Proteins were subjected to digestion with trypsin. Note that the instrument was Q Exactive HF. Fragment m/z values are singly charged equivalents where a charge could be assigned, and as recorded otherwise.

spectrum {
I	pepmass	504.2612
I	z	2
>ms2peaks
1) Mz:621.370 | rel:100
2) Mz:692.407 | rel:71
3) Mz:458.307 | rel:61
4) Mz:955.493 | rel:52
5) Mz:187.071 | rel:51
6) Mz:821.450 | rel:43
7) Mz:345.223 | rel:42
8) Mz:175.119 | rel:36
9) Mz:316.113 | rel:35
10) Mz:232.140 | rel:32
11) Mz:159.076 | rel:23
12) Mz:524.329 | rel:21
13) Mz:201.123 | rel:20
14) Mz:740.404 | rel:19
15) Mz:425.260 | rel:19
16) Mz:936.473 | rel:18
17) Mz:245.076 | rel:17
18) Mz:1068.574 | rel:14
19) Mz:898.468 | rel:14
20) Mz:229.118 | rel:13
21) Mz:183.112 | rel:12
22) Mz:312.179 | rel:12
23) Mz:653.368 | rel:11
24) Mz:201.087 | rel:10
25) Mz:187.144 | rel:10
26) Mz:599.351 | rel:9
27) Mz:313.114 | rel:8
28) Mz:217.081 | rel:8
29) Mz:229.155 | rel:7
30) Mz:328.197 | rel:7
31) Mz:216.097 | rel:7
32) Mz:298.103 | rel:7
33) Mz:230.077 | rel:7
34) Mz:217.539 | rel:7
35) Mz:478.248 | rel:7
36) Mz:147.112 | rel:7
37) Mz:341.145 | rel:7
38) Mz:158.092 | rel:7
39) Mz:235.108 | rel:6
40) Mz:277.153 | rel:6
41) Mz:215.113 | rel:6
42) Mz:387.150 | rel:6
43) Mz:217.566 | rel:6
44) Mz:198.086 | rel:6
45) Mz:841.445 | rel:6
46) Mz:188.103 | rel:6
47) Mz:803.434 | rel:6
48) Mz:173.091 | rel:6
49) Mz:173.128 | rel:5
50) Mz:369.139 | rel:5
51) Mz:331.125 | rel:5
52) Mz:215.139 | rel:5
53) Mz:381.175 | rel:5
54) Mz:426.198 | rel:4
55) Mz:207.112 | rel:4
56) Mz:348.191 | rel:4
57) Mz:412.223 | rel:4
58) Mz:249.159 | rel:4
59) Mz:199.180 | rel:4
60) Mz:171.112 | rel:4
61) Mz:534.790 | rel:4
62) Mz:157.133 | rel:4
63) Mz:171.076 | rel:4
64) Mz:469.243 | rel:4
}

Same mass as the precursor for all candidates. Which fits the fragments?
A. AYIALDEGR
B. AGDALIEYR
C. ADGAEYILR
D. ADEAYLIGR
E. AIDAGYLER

ADEAYLIGR, option D. How many b and y ions does each candidate match? 5 for A, 2 for B, 4 for C, 11 for D and 2 for E.

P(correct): 99%
What each peak is:
- y1-17, 158.092
- a2, 159.076
- internal-IG, 171.112
- internal-EA-28, 173.091
- y1, 175.119
- b2, 187.071
- internal-EA, 201.087
- internal-AY-28, 207.112
- y2-17, 215.113
- internal-DE-28, 217.081
- y2, 232.140
- internal-AY, 235.108
- internal-DE, 245.076
- internal-YL-28, 249.159
- internal-YL, 277.153
- b3-18, 298.103
- b3, 316.113
- y3-17, 328.197
- y3, 345.223
- internal-AYL, 348.191
- b4-18, 369.139
- b4, 387.150
- y4, 458.307
- y5, 621.370
- y6, 692.407
- y7-18, 803.434
- y7, 821.450
- y8, 936.473